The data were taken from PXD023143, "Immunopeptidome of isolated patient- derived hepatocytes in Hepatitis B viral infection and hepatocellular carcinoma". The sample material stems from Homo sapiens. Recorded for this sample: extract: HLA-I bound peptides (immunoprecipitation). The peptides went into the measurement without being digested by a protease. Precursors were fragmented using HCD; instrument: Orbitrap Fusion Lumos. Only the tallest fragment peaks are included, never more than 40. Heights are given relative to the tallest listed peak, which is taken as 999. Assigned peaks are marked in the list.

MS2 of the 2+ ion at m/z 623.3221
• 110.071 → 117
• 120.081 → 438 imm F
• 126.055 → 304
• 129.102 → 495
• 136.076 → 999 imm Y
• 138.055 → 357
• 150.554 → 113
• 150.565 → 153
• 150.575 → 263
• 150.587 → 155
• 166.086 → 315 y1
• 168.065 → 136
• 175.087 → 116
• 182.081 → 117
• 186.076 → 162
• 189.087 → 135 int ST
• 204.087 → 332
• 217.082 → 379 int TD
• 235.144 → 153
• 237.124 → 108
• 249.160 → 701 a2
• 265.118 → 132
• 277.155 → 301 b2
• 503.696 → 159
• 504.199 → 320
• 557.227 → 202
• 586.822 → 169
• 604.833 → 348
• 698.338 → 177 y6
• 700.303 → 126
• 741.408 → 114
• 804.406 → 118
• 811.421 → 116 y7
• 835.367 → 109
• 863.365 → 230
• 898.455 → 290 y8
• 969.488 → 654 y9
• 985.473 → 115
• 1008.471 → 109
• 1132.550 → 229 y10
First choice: IYASIKTDSTF
How sure: 99%
Modifications: none | Calculated monoisotopic mass: 1244.6289 Da | Bond coverage: 6 of 10 | Neutral mass: 1244.630 Da | Order not shown by the fragments: K6-T10